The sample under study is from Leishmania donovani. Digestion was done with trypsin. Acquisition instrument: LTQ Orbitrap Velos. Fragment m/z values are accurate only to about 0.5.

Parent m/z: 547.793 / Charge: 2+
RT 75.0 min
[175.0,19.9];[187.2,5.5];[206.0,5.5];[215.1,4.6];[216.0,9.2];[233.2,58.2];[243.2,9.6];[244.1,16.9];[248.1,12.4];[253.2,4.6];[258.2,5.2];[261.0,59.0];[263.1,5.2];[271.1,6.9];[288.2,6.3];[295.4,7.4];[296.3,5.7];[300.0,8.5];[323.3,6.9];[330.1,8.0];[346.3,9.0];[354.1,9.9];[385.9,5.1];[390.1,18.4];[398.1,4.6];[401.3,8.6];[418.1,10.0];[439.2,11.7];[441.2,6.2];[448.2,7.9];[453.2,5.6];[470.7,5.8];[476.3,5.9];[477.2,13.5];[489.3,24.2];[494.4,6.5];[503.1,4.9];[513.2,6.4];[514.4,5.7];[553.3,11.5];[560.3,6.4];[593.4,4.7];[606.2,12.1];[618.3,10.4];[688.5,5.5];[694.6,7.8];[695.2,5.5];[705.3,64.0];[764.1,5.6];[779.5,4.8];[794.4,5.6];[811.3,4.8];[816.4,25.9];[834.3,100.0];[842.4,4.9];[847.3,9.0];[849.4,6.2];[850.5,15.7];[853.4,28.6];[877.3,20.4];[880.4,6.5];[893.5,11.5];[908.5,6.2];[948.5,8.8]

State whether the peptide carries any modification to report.
No, there is none to report.

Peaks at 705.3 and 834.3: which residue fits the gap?
The residue mass of glutamate (E) is 129.0, which matches the gap of 129.0.

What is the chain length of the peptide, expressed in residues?
It contains 9 residues.

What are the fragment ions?
248.1 = y2, 489.3 = y4, 618.3 = y5, 705.3 = y6, 834.3 = y7, 418.1 = y7^2, 261.0 = b2, 390.1 = b3, 477.2 = b4, 606.2 = b5, 847.3 = b7, 948.5 = b8, 816.4 = y7-18, 243.2 = b2-18, 244.1 = b2-17, 233.2 = a2

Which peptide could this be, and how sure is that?
FLESEIQTK, secure

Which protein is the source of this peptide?
PUF1, putative (CGC20_29890, A0A504XGZ9), residues 30 to 38 (not unique: other genes encoding it, 1).

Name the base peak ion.
m/z: 834.3 | Ion: y7 | Description: the last 7 residues (ESEIQTK), charge 1+